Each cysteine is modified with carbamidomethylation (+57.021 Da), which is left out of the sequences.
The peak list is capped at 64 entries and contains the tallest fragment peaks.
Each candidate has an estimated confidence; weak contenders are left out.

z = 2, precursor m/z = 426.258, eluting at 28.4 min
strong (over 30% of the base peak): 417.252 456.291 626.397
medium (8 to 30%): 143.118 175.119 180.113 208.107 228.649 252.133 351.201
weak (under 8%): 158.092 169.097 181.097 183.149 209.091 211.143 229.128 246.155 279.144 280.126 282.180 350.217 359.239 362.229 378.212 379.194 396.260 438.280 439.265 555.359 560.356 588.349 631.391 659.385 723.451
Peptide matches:
#1 QPAVPLAR [very strong]
Calculated monoisotopic mass: 850.5025 Da | Matched intensity: 83% | From protein: DNA-3-methyladenine glycosylase (MPG, P29372) | Protein positions: 93-100 | Measured neutral mass: 850.501 Da | Order taken from the database: none
What each peak is: 158.09: y1-NH3, 169.10: PA internal, 175.12: y1, 183.15: PL-CO internal, 208.11: b2-H2O, 209.09: b2-NH3, 211.14: PL internal, 228.65: y4++, 229.13: y2-NH3, 246.16: y2, 279.14: b3-H2O, 280.13: b3-NH3, 282.18: PLA internal, 359.24: y3, 362.23: y7++, 378.21: b4-H2O, 379.19: b4-NH3, 417.25: prec-H2O++, 438.28: y4-H2O, 439.27: y4-NH3, 456.29: y4, 555.36: y5, 588.35: b6-H2O, 626.40: y6, 659.39: b7-H2O, 723.45: y7

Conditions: The sample derives from Homo sapiens. Note that fragmentation was by HCD.